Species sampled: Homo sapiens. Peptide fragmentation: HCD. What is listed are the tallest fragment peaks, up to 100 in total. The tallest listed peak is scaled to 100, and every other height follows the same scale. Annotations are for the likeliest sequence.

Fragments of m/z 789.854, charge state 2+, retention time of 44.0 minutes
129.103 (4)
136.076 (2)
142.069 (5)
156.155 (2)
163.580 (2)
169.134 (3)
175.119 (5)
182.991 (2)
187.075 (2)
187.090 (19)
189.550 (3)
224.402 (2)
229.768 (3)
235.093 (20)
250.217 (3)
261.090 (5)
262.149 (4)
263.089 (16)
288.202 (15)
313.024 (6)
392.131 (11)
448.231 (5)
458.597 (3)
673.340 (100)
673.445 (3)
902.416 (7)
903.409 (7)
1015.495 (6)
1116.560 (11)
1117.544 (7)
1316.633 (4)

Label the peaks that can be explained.
y1 (175.119), y2 (262.149), y3 (448.231), y5 (673.340), y7 (902.416), y8 (1015.495), y9 (1116.560), y11 (1316.633), b2 (263.089), b3 (392.131), a2 (235.093), internal ME (261.090)

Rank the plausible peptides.
MMEATLNDPQWSR (99%)

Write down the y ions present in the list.
y1, y2, y3, y5, y7, y8, y9 and y11.

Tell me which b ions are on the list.
b2 and b3.

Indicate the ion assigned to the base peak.
You are looking at y5 at m/z 673.340, which corresponds to the last 5 residues (PQWSR), charge 1+.

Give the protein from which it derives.
Transformation/transcription domain-associated protein (TRRAP, Q9Y4A5), residues 1574 to 1586.